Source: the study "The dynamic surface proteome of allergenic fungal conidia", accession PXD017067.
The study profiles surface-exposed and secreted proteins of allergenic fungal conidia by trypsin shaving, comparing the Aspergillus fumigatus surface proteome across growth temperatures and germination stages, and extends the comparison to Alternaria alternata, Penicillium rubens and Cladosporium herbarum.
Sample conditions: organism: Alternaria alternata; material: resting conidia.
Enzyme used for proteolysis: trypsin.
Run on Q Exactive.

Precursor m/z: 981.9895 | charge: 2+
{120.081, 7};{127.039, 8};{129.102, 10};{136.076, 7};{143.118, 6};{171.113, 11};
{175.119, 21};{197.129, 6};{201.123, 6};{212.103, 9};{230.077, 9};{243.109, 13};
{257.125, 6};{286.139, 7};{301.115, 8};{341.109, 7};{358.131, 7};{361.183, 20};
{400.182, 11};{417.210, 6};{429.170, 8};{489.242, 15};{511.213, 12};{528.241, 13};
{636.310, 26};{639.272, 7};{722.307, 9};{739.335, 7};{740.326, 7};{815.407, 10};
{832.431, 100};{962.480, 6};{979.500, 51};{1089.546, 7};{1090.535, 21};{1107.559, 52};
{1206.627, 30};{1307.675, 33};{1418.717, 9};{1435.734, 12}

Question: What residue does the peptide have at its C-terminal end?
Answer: R = arginine.

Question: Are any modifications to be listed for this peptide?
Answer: No, there is none to report.

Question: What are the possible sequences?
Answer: {"VADNQQTVQFPVFQGER": "99%"}

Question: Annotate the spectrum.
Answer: 175.119 is y1; 361.183 is y3; 489.242 is y4; 636.310 is y5; 832.431 is y7; 979.500 is y8; 1107.559 is y9; 1206.627 is y10; 1307.675 is y11; 1435.734 is y12; 171.113 is b2; 286.139 is b3; 400.182 is b4; 528.241 is b5; 815.407 is y7-NH3; 962.480 is y8-NH3; 1089.546 is y9-H2O; 1090.535 is y9-NH3; 1418.717 is y12-NH3; 511.213 is b5-NH3; 639.272 is b6-NH3; 739.335 is b7-H2O; 740.326 is b7-NH3; 143.118 is a2; 197.129 is int. PV; 201.123 is int. TV; 230.077 is int. DN; 243.109 is int. NQ; 257.125 is int. QQ; 301.115 is int. ADN; 429.170 is int. ADNQ; 120.081 is imm(F)

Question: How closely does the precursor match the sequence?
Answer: With a calculated m/z of 981.9870, the error comes to +2.5 ppm.